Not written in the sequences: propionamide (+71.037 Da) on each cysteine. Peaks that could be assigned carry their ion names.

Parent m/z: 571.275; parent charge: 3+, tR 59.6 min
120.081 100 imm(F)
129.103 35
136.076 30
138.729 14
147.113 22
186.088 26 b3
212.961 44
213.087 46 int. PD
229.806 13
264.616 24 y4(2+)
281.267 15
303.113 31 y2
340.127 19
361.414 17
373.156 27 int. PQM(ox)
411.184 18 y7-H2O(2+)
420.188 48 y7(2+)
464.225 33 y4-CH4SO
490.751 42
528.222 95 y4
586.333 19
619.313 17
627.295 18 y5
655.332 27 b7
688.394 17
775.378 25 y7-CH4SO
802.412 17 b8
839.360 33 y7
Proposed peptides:
- GGAEVQIFAPDVPQM(ox)H	fairly confident, 85%
- GGAEVQIFAPDVPQMH(ox)	doubtful, 5%
Localization is not certain.
PTMs: oxidation on M15
Monoisotopic mass: 1710.8036 Da
Bond coverage: 7 of 15
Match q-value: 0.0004

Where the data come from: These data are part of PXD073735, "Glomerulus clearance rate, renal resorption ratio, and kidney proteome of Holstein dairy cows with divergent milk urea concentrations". Source organism: Bos taurus. For digestion, trypsin was used. Source instrument: Q Exactive HF.